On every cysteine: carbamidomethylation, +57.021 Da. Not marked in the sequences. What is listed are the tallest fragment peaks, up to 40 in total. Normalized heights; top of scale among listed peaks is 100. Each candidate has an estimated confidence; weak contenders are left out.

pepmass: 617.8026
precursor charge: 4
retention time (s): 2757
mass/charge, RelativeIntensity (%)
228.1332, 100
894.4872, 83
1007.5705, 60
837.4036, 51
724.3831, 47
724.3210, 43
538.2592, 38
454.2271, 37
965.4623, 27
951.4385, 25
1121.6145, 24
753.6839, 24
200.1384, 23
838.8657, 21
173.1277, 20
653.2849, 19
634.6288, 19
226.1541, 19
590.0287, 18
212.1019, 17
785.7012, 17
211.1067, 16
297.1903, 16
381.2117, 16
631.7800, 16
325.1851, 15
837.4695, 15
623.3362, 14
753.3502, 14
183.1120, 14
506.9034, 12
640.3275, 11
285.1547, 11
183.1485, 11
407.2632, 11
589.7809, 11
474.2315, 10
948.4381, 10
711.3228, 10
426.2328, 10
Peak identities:
* 538.2592 = y4
* 653.2849 = y5 +D
* 724.3210 = y6 +A
* 837.4036 = y7 +L
* 965.4623 = y8 +Q
* 631.7800 = y10^2+ +CH
* 838.8657 = y14^2+
* 951.4385 = y16^2+ +PK
* 634.6288 = y16^3+
* 753.3502 = y20^3+
* 785.7012 = y21^3+ +P
* 325.1851 = b4
* 948.4381 = y8-NH3
* 474.2315 = y8-H2O^2+
* 183.1485 = a2
* 297.1903 = a4
* 212.1019 = PGG internal
* 228.1332 = GGL internal
* 454.2271 = PGGLE internal
* 640.3275 = PKGELD internal
* 753.6839 = y20^3+ 13C
Peptide call: LPGGLEPKGELDCHQLADSFRE
Posterior probability: 0.99
Chemical formula: C106H166N30O36S | Calculated mass: 2467.1802 Da | Order not shown by the fragments: L5-E6, P7-K8, G9-D12, C13-H14, S19-E22

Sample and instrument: The analysed material came from Homo sapiens. Recorded for this sample: strain: MDA-MB-231; material: conditioned medium (secretome); method: SILAC, Q Exactive. Fragmentation by HCD.